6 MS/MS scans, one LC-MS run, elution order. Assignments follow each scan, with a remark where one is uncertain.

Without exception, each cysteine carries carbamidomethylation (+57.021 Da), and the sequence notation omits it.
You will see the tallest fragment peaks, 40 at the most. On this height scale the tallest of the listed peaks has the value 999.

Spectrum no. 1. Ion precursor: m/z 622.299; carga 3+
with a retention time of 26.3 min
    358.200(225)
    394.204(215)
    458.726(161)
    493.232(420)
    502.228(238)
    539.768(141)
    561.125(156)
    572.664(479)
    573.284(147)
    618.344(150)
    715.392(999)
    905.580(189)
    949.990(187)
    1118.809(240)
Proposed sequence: HVGHQIDESM(ox)PQFPAR
Probability: 90%
Also possible: -
Modified residues: oxidation on M10 | Residues whose order the peaks leave open: H1-D7, Q12-R16
Peak assignments:
mz,ion
358.20,y6(2+)
394.20,b7(2+)
458.73,b8(2+)
493.23,b9-H2O(2+)
502.23,b9(2+)
539.77,y9(2+)
618.34,y5
715.39,y6

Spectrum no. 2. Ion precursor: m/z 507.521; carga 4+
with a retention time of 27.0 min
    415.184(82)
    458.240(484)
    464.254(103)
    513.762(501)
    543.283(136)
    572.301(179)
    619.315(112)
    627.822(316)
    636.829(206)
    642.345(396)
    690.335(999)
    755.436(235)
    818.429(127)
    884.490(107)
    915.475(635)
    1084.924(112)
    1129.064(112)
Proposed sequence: VKDVEALEVEPKPETSEK
Probability: 90%
Also possible: -
Modified residues: none | Residues whose order the peaks leave open: V1-A6, V9-E10, P13-K18
Peak assignments:
mz,ion
415.18,internal-DVEA
458.24,y8(2+)
513.76,y9-H2O(2+)
572.30,y10(2+)
627.82,y11-H2O(2+)
636.83,y11(2+)
642.35,b6
690.34,y6
755.44,b7
818.43,y7
884.49,b8
915.48,y8

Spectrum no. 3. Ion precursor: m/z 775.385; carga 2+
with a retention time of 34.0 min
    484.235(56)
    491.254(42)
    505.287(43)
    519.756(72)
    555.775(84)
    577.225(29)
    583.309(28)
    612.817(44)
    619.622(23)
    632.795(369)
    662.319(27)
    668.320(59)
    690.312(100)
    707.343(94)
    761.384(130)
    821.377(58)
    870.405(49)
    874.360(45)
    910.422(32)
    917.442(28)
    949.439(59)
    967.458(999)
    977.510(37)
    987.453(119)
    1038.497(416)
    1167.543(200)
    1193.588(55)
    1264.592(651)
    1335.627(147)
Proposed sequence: ITAPEAPYSDNIMK
Probability: 99%
Also possible: -
Modified residues: none | Residues whose order the peaks leave open: I1-T2, S9-D10, N11-K14
Peak assignments:
mz,ion
484.24,y8(2+)
505.29,y4
519.76,y9(2+)
577.23,internal-PYSDN
583.31,b6
632.80,y11(2+)
668.32,y12(2+)
690.31,y6-NH3
707.34,y6
870.41,y7
949.44,y8-H2O
967.46,y8
1038.50,y9
1167.54,y10
1264.59,y11
1335.63,y12

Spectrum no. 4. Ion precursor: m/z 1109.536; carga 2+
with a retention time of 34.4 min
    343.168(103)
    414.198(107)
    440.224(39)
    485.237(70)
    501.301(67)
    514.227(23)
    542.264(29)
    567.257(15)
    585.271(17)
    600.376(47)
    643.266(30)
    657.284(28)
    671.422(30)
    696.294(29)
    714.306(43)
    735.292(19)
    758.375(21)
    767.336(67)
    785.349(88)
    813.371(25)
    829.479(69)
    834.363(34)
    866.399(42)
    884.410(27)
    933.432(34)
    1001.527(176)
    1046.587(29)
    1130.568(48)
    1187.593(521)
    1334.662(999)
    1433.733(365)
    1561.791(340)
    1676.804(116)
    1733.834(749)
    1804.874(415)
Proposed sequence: AEAAAAGDGAVFGEGDSAAVVASPK
Probability: 99%
Also possible: -
Modified residues: none | Residues whose order the peaks leave open: A1-A4, G15-D16, S17-A19, V21-K25
Peak assignments:
mz,ion
343.17,b4
414.20,b5
485.24,b6
501.30,y5
542.26,b7
600.38,y6
657.28,b8
696.29,b9-H2O
714.31,b9
767.34,b10-H2O
785.35,b10
829.48,y9
866.40,b11-H2O
884.41,b11
1001.53,y11
1130.57,y12
1187.59,y13
1334.66,y14
1433.73,y15
1561.79,y17
1676.80,y18
1733.83,y19
1804.87,y20

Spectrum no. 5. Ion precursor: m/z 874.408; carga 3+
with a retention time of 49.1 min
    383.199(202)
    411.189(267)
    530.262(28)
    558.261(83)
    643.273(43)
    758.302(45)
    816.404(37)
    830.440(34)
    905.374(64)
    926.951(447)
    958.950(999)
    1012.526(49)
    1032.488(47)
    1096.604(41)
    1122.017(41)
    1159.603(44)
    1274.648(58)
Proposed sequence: (pyro)-QADLFFPPDFADDFPVAM(ox)QVSHK
Probability: 90%
Also possible: -
Modified residues: cyclisation to pyroglutamate on the N-terminus and oxidation on M18 | Residues whose order the peaks leave open: Q1-L4, P7-D13, P15-V16, A17-K23
Peak assignments:
mz,ion
411.19,b4
530.26,a5
558.26,b5
643.27,internal-PPDFAD
816.40,y7
926.95,y17-CH4SO(2+)
958.95,y17(2+)
1012.53,y9
1032.49,y18(2+)
1159.60,y10

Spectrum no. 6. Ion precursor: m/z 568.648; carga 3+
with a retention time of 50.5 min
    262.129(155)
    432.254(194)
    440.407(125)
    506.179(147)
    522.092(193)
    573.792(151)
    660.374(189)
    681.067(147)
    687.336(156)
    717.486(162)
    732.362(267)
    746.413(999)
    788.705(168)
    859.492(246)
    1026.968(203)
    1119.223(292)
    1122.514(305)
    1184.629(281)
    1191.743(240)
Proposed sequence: IINFEDLISNIVADK
Probability: 60%
Also possible: something else - 40%
Peak assignments:
mz,ion
732.36,b6
746.41,y7
859.49,y8

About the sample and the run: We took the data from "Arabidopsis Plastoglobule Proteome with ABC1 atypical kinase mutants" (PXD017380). The specimen is from Arabidopsis thaliana. Conditions of this sample: strain: Col-0; time: 2.5 weeks growth; medium: soil, 16 hour photoperiod. Proteins were digested with trypsin. Spectra from Q Exactive.